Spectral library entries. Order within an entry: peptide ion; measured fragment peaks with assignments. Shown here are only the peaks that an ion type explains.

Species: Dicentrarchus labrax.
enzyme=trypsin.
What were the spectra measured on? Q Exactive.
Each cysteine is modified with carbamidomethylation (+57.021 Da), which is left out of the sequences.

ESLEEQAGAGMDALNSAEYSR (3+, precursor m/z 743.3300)
1313.58 / 73 = y12
1125.52 / 248 = y10
1108.49 / 65 = y10-NH3
1010.49 / 205 = y9
993.46 / 94 = y9-NH3
972.43 / 65 = b10
939.45 / 339 = y8
922.43 / 139 = y8-NH3
915.40 / 84 = b9
826.37 / 999 = y7
809.34 / 220 = y7-NH3
808.36 / 96 = y7-H2O
787.35 / 62 = b7
769.34 / 102 = b7-H2O
712.33 / 534 = y6
625.29 / 338 = y5
554.26 / 260 = y4
459.21 / 80 = b4
441.20 / 92 = b4-H2O
425.21 / 243 = y3
375.13 / 60 = int. AGMD
312.15 / 132 = b3-H2O
304.10 / 154 = int. GMD
262.15 / 91 = y2
259.09 / 89 = int. EE
243.13 / 90 = int. LE
241.08 / 64 = int. EE-H2O
202.08 / 83 = int. NS
199.07 / 64 = b2-H2O
189.07 / 71 = int. GM
175.12 / 139 = y1
Reliability: very strong, 99%

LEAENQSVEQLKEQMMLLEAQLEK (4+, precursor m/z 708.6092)
1241.60 / 86 = b11
1074.59 / 159 = y9
943.55 / 546 = y8
879.42 / 69 = b15^2
871.42 / 114 = b8
854.39 / 64 = b8-NH3
830.46 / 999 = y7
813.90 / 93 = b14^2
772.35 / 70 = b7
755.32 / 62 = b7-NH3
754.33 / 82 = b7-H2O
717.38 / 980 = y6
699.37 / 133 = y6-H2O
685.31 / 93 = b6
668.28 / 80 = b6-NH3
588.34 / 628 = y5
557.26 / 69 = b5
517.30 / 146 = y4
517.24 / 108 = int. KEQM
500.27 / 87 = y4-NH3
499.29 / 156 = y4-H2O
443.21 / 89 = b4
442.23 / 162 = int. LEAQ
389.24 / 286 = y3
386.20 / 70 = int. KEQ
329.15 / 153 = int. EAQ
316.15 / 98 = int. SVE
315.13 / 73 = int. AEN
314.17 / 184 = b3
311.13 / 138 = int. EAQ-H2O
276.16 / 164 = y2
258.15 / 184 = y2-H2O
258.11 / 129 = int. EQ
244.09 / 65 = int. EN
243.13 / 609 = b2
243.11 / 97 = int. NQ
242.19 / 66 = int. LK
242.15 / 61 = int. QL
240.10 / 124 = int. EQ-H2O
227.18 / 62 = int. LL
226.08 / 77 = int. EN-H2O
215.14 / 431 = a2
201.09 / 110 = int. EA
200.10 / 136 = int. AQ
199.18 / 122 = int. LL-CO
Reliability: very strong, 99%